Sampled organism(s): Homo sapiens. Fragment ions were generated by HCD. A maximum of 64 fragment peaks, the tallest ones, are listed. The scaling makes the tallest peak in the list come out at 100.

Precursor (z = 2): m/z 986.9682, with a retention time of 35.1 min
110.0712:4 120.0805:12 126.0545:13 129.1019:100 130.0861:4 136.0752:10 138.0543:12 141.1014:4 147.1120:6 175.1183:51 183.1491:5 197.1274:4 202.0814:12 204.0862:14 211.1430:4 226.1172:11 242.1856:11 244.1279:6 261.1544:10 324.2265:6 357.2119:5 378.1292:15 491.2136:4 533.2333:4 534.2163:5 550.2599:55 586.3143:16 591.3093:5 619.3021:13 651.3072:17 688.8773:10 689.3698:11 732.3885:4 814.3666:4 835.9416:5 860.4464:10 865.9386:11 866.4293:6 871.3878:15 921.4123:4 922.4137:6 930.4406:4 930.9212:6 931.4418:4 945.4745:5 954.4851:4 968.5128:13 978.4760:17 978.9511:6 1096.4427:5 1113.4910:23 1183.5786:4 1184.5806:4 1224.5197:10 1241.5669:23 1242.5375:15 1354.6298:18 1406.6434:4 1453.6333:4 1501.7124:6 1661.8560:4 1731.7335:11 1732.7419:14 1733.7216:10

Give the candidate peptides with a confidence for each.
IKDDFLQQNGYTPYDR [almost certain]

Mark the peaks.
120.0805 -> immonium F | 136.0752 -> immonium Y | 175.1183 -> y1 | 242.1856 -> b2 | 244.1279 -> int(KD) | 357.2119 -> b3 | 378.1292 -> int(DDF) | 491.2136 -> int(DDFL) | 533.2333 -> y4-NH3 | 550.2599 -> y4 | 591.3093 -> a5 | 619.3021 -> b5 | 651.3072 -> y5 | 732.3885 -> b6 | 814.3666 -> y6 | 860.4464 -> b7 | 871.3878 -> y7 | 921.4123 -> y15-H2O 2+ | 1113.4910 -> y9 | 1224.5197 -> y10-NH3 | 1354.6298 -> y11 | 1406.6434 -> b12-NH3 | 1501.7124 -> y12 | 1731.7335 -> y14 | 1732.7419 -> y14 13C

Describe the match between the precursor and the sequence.
Theory gives m/z 986.9736; the error is then -5.5 ppm.

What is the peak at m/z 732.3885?
m/z 732.3885: b6, the first 6 residues (IKDDFL), charge 1+.

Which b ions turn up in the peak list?
b2, b3, b5, b6 and b7.